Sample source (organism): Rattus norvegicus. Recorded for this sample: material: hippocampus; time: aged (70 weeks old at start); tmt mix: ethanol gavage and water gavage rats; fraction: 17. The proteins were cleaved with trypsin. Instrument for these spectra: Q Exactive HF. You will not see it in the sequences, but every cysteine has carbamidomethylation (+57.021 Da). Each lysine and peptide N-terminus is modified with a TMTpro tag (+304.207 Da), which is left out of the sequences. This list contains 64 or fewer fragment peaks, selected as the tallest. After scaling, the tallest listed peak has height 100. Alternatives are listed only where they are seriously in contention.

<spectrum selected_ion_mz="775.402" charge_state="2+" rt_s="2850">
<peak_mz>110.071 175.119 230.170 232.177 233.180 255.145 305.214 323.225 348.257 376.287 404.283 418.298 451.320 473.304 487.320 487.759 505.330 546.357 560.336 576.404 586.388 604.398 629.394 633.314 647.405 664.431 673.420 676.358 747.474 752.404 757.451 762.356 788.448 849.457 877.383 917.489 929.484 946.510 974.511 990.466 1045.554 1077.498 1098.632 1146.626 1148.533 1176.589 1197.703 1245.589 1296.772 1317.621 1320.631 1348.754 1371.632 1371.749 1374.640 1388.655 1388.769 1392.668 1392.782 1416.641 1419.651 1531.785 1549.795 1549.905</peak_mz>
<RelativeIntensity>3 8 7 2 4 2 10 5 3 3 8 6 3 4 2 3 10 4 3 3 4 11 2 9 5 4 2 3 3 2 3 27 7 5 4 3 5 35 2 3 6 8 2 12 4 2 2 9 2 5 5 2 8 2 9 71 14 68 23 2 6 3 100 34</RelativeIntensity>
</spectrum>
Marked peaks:
175.119,y1
305.214,tag ion
473.304,b2
560.336,b3
633.314,y7
673.420,b4
762.356,y8
788.448,b5
877.383,y9
917.489,b6
946.510,a7
974.511,b7
990.466,y10
1045.554,b8
1077.498,y11
1148.533,y12
1176.589,b9
1549.795,prec
Hits:
1. PASLDEGAMAGAR [probable]
Modified residues: only the fixed ones; Share of listed intensity explained: 38%; Backbone bonds with an ion: 10 of 12; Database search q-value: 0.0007; Order taken from the database: A10-A12